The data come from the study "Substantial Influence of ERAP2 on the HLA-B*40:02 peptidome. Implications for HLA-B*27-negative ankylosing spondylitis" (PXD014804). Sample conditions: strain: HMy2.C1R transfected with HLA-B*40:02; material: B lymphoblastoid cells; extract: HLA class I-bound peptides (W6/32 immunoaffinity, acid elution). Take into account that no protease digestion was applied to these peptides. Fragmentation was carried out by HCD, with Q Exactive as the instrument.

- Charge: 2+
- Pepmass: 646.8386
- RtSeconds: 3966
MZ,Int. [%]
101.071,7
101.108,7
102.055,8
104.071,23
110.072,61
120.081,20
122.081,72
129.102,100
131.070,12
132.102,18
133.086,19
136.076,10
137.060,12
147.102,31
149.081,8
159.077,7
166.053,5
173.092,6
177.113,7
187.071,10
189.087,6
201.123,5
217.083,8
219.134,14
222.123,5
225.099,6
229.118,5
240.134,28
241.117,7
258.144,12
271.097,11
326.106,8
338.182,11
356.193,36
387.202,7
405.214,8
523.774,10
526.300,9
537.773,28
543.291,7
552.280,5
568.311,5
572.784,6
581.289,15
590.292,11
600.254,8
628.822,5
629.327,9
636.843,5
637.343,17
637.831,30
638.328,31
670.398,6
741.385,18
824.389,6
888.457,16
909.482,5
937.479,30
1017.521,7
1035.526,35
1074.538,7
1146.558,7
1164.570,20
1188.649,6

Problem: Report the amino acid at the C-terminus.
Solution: L/I, leucine or isoleucine.

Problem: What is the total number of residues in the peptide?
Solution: 11 residues in total.

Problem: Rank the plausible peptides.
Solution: KEFFSQGIHSL
Probability: 99%
Alternatives: none found

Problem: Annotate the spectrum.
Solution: 110.07 immonium H, 356.19 y3, 1035.53 y9, 638.33 prec-NH3^2, 937.48 b8, 637.83 prec-H2O^2, 240.13 b2-H2O, 537.77 b9^2, 120.08 immonium F, 1164.57 y10, 132.10 y1, 741.39 y7, 888.46 y8, 581.29 b10^2, 219.13 y2, 258.14 b2, 338.18 y3-H2O, 526.30 y5, 102.06 immonium E, 405.21 b3, 101.07 immonium Q, 101.11 a1, 1146.56 y10-H2O, 241.12 b2-NH3, 1074.54 b9, 1017.52 y9-H2O, 387.20 b3-H2O, 225.10 int HS, 824.39 b7, 909.48 a8, 552.28 b4, 201.12 y2-H2O

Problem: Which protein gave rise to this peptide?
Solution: E3 ubiquitin-protein ligase listerin (LTN1, O94822), residues 1308 to 1318.